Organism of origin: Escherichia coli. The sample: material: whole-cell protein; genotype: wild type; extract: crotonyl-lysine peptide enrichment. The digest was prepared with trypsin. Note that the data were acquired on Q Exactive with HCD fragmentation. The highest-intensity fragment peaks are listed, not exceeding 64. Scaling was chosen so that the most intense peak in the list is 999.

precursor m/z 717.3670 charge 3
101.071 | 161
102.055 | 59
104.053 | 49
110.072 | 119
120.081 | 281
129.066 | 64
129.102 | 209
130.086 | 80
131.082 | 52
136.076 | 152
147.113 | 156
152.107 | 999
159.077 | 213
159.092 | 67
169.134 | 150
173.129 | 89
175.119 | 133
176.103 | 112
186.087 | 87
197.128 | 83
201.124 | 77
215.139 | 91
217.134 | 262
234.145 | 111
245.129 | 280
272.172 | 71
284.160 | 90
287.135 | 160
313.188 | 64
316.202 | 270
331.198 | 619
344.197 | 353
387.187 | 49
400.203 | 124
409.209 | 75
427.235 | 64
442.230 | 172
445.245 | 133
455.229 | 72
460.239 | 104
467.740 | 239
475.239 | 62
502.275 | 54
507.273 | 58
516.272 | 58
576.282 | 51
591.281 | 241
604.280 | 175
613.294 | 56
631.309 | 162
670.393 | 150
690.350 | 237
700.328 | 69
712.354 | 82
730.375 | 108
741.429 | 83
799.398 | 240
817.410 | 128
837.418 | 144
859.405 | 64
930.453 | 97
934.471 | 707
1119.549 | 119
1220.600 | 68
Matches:
1. K[Crotonyl]FTGEVSLTGQPFVMEPSK | 0.99
Modified residues: crotonylation on K1
Molecular formula: C98H152N22O30S
Monoisotopic mass: 2149.0765 Da
Intensity explained: 75%
Bond coverage: 15 of 18
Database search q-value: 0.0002
From protein: Elongation factor Ts (tsf, P0A6P3)
Neutral mass: 2149.079 Da
Fragment matches:
101.071 | 161 immonium Q
102.055 | 59 immonium E
104.053 | 49 immonium M
110.072 | 119 unassigned
120.081 | 281 immonium F
129.066 | 64 unassigned
129.102 | 209 y1-H2O
130.086 | 80 y1-NH3
131.082 | 52 internal TG-CO
136.076 | 152 unassigned
147.113 | 156 y1
152.107 | 999 unassigned
159.077 | 213 internal TG
159.092 | 67 unassigned
169.134 | 150 a1
173.129 | 89 internal SL-CO
175.119 | 133 unassigned
176.103 | 112 unassigned
186.087 | 87 internal GQ
197.128 | 83 internal LT-H2O
201.124 | 77 internal SL
215.139 | 91 internal LT
217.134 | 262 internal PF-CO
234.145 | 111 y2
245.129 | 280 internal PF
272.172 | 71 unassigned
284.160 | 90 unassigned
287.135 | 160 internal TGQ
313.188 | 64 y3-H2O
316.202 | 270 a2
331.198 | 619 y3
344.197 | 353 b2
387.187 | 49 internal TGEV
400.203 | 124 b7-H2O 2+
409.209 | 75 b7 2+
427.235 | 64 b3-H2O
442.230 | 172 y4-H2O
445.245 | 133 b3
455.229 | 72 unassigned
460.239 | 104 y4
467.740 | 239 y8 2+
475.239 | 62 internal PFVM
502.275 | 54 unassigned
507.273 | 58 b9-H2O 2+
516.272 | 58 b9 2+
576.282 | 51 unassigned
591.281 | 241 y5
604.280 | 175 internal PFVME
613.294 | 56 b5-H2O
631.309 | 162 b5
670.393 | 150 unassigned
690.350 | 237 y6
700.328 | 69 unassigned
712.354 | 82 unassigned
730.375 | 108 b6
741.429 | 83 unassigned
799.398 | 240 b7-H2O
817.410 | 128 b7
837.418 | 144 y7
859.405 | 64 unassigned
930.453 | 97 unassigned
934.471 | 707 y8
1119.549 | 119 y10
1220.600 | 68 y11